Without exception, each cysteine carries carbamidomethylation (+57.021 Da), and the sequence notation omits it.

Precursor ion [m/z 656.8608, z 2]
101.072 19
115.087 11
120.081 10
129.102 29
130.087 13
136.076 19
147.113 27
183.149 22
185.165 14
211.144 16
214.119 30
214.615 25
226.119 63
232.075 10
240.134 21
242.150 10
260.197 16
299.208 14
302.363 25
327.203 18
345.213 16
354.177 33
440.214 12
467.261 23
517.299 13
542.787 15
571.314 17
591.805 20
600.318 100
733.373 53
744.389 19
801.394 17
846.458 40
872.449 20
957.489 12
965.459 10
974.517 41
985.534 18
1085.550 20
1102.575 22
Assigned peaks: 147.11: y1 +K; 260.20: y2 +L; 517.30: y4 +EQ; 733.37: y6 +SE; 846.46: y7 +I; 974.52: y8 +Q; 1102.58: y9 +Q; 600.32: y10^2 +P; 211.14: b2 +IP; 467.26: b4 +QQ; 129.10: y1-H2O; 130.09: y1-NH3; 957.49: y8-NH3; 1085.55: y9-NH3; 542.79: y9-H2O^2; 591.81: y10-NH3^2; 183.15: a2; 226.12: int(PQ); 242.15: int(QI); 354.18: int(PQQ); 101.07: imm. Q
Suggested sequence: IPQQISEEQLK
Probability correct: 99%
Modifications: none
Chemical formula: C57H97N15O20
Theoretical neutral mass: 1311.7034 Da
Mass error: +2.8 ppm
Share of listed intensity explained: 65%
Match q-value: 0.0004

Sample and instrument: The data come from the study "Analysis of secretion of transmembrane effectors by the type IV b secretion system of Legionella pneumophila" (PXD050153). Sample species: Legionella pneumophila. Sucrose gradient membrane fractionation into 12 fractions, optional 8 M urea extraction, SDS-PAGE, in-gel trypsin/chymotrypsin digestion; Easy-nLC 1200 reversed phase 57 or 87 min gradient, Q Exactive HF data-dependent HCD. Digested with trypsin. Ion dissociation was performed by HCD.